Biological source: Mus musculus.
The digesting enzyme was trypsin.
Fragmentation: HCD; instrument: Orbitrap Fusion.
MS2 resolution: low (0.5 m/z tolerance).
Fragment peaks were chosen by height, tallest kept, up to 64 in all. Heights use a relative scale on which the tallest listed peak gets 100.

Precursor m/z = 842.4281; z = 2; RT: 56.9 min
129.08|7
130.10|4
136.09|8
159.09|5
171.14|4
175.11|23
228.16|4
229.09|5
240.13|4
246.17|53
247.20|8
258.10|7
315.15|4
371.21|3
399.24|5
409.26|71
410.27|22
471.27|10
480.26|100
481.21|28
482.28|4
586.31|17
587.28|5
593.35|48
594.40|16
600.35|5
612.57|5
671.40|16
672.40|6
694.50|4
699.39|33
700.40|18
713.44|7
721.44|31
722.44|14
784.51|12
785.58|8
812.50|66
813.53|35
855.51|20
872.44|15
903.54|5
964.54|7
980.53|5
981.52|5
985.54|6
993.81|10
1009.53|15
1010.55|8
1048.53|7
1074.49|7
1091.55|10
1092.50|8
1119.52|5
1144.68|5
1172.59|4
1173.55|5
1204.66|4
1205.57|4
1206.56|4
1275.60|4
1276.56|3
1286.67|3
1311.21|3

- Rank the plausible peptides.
  VTNRDIIC(triox)QIAYAR
Assignment confidence: 0.90

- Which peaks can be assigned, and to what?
  y1 (175.11), y2 (246.17), y3 (409.26), y4 (480.26), y5 (593.35), y6 (721.44), y7 (872.44), y8 (985.54), b3 (315.15), b4 (471.27), b5 (586.31), b6 (699.39), b7 (812.50), b9 (1091.55), b10 (1204.66), b11 (1275.60), y2-H2O (228.16), y2-NH3 (229.09), b9-NH3 (1074.49), a6 (671.40), imm. Y (136.09), y3 isotope (410.27), y4 isotope (481.21), b5 isotope (587.28), y5 isotope (594.40), b6 isotope (700.40), y6 isotope (722.44), b7 isotope (813.53), b9 isotope (1092.50), b10 isotope (1205.57), b11 isotope (1276.56)

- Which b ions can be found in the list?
  b3, b4, b5, b6, b7, b9, b10 and b11.

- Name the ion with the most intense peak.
  m/z 480.26 = y4; the last 4 residues (AYAR), charge 1+.

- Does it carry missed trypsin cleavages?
  1 missed: after R4.

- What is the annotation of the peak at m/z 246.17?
  Identity of m/z 246.17: y2 - the last 2 residues (AR), charge 1+.